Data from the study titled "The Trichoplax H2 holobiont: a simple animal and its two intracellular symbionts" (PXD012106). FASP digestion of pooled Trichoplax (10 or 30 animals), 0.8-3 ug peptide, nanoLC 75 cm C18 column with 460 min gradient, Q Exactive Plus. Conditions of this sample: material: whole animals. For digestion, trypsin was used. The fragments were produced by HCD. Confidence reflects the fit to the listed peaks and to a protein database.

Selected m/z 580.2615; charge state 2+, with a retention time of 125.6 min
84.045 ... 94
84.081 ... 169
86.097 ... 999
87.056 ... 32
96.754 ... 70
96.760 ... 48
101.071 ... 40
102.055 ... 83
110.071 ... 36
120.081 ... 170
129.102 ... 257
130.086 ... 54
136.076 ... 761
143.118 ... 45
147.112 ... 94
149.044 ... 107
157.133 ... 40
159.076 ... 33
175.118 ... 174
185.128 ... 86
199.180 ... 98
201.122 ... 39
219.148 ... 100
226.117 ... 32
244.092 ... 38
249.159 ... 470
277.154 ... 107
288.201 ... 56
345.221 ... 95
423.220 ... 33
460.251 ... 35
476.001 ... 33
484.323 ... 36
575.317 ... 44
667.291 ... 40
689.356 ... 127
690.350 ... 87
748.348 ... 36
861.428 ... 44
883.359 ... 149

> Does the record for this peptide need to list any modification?
No modifications to list.

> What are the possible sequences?
YLTDEDFEK (90%)

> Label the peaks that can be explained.
y1 +K (147.112) | y3 +FE (423.220) | y5 +ED (667.291) | y7 +TD (883.359) | b2 +YL (277.154) | y1-H2O (129.102) | y1-NH3 (130.086) | a2 (249.159) | Imm-E-H2O (84.045) | Imm-K-NH3 (84.081) | Imm-L/I (86.097) | Imm-E (102.055) | Imm-F (120.081) | Imm-Y (136.076)